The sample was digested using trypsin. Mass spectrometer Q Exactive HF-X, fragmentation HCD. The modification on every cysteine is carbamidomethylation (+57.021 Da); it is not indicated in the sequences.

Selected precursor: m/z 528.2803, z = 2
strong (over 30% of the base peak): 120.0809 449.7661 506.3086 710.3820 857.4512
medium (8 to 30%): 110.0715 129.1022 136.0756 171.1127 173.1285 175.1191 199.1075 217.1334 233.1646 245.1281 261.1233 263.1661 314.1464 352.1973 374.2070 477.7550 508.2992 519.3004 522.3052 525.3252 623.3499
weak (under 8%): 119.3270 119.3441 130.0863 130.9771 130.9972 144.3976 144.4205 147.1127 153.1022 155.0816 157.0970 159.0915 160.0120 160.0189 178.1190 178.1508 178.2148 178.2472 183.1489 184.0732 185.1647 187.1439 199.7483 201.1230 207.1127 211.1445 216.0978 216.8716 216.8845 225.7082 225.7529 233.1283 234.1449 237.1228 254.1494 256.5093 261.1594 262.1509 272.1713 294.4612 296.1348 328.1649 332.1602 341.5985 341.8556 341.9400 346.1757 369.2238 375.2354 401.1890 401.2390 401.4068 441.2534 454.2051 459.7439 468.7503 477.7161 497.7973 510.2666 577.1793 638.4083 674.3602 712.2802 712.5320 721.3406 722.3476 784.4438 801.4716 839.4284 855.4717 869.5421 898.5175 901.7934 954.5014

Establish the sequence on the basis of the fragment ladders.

Precursor m/z 528.2803, charge 2+, neutral mass 1054.546 Da.

The y ladder begins at 19.018 (water plus a proton) and is read from the C-terminus:
y1 175.1191: +156.1013 = R
y2 262.1509: +87.0318 = S
y3 375.2354: +113.0845 = L/I
y4 522.3052: +147.0698 = F
y5 623.3499: +101.0447 = T
y6 710.3820: +87.0321 = S
y7 857.4512: +147.0692 = F
y8 954.5014: +97.0502 = P
End of the y ladder to MH+: 101.05 = T

b ladder from the N-terminus, baseline proton = 1.007:
b2 199.1075: +198.1002 = a mass that would fit P + T
b3 346.1757: +147.0682 = F

Calculated mass 1054.545 Da; matched peptide TPFSTFISR. Caveat: nothing in these steps tells L from I.

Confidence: 0.99
Peaks accounted for: 175.12 = y1 | 262.15 = y2 | 375.24 = y3 | 522.31 = y4 | 623.35 = y5 | 710.38 = y6 | 857.45 = y7 | 954.50 = y8 | 477.76 = y8^2 | 199.11 = b2 | 346.18 = b3 | 468.75 = y8-H2O^2 | 328.16 = b3-H2O | 171.11 = a2 | 332.16 = int(PFS) | 120.08 = imm F